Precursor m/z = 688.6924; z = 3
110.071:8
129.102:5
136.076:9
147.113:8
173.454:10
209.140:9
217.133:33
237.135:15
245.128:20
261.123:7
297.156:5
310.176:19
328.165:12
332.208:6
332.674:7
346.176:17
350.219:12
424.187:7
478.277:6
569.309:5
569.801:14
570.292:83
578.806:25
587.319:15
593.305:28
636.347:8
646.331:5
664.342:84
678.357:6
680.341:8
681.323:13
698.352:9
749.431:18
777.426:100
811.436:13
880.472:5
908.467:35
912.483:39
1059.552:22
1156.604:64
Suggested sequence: HVIQDALMPFTLQPYYK - 99%
Molecular formula: C98H146N22O25S; Precursor error: +0.2 ppm; Bond coverage: 14 of 16; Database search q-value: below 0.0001
Fragment matches:
m/z 110.07: H immonium
m/z 129.10: y1-H2O
m/z 136.08: Y immonium
m/z 147.11: y1
m/z 209.14: a2
m/z 217.13: int. PF-CO
m/z 237.14: b2
m/z 245.13: int. PF
m/z 261.12: int. PY
m/z 297.16: b5 2+
m/z 310.18: y2
m/z 328.17: int. PFT-H2O
m/z 332.21: b3-H2O
m/z 332.67: b6 2+
m/z 346.18: int. PFT
m/z 350.22: b3
m/z 424.19: int. PYY
m/z 478.28: b4
m/z 569.80: y9-H2O 2+
m/z 570.29: y4
m/z 578.81: y9 2+
m/z 587.32: int. PFTLQ
m/z 593.31: b5
m/z 636.35: a6
m/z 646.33: b6-H2O
m/z 664.34: b6
m/z 681.32: y5-NH3
m/z 698.35: y5
m/z 749.43: a7
m/z 777.43: b7
m/z 811.44: y6
m/z 880.47: a8
m/z 908.47: b8
m/z 912.48: y7
m/z 1059.55: y8
m/z 1156.60: y9

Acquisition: The study covers Sulfurospirillum multivorans and Sulfurospirillum cavolei NBRC 109482. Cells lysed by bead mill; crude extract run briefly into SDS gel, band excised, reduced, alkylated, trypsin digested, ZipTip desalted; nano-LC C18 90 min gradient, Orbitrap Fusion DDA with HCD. Sample details: material: cells; extract: crude extract, short SDS gel cleanup. Protease for the digest: trypsin. Spectra from Orbitrap Fusion, fragmentation method HCD.